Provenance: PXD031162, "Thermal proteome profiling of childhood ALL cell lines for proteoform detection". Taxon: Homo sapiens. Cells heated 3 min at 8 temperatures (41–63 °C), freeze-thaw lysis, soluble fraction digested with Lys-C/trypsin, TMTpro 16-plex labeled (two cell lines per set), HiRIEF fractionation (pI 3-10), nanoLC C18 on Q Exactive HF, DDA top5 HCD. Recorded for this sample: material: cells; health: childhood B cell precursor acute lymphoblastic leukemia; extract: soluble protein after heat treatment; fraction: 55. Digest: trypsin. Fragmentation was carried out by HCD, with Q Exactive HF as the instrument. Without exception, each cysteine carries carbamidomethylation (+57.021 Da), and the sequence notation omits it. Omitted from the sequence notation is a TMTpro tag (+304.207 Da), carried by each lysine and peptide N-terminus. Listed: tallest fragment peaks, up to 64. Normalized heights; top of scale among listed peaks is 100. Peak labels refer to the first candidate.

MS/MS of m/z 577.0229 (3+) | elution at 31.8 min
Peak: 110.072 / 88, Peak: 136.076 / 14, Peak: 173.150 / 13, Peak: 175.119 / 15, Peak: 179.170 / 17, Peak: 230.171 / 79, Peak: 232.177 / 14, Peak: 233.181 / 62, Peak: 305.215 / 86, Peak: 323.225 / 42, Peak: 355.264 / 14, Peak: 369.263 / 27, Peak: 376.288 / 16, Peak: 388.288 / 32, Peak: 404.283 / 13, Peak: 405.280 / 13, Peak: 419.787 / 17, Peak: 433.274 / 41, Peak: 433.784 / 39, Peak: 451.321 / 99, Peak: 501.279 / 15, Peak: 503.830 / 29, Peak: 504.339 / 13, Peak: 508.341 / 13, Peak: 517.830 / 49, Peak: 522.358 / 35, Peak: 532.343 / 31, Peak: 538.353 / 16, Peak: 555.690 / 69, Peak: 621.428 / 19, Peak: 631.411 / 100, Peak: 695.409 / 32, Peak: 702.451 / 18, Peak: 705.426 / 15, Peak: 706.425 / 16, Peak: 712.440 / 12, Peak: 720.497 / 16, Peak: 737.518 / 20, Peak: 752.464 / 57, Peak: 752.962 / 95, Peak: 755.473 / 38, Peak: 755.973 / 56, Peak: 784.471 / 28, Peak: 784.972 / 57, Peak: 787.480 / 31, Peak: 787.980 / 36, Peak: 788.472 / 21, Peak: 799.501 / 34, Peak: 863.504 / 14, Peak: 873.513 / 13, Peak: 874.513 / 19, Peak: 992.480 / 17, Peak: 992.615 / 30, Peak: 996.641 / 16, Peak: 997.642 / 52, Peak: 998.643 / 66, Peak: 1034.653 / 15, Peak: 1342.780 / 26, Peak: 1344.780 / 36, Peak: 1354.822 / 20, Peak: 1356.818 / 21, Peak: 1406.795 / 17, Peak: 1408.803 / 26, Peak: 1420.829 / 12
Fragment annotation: 451.321 y1, 695.409 y3, 863.504 y5, 737.518 b1, 369.263 b1(2+), 433.784 b2(2+), 1034.653 b4, 517.830 b4(2+), 631.411 y3-64, 702.451 y4-64, 799.501 y5-64, 555.690 parent-64(3+), 305.215 intact tag
Best hit: KEPAPM(ox)K - 90%
Molecular formula: C59[13C]21H136N12[15N]6O20S
Calculated mass: 1728.0426 Da
Share of listed intensity explained: 29%
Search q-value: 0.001
Source protein: Bromodomain-containing protein 4 (BRD4, O60885)
Species: Homo sapiens
Residues the ladder does not order: P3-A4, P5-M6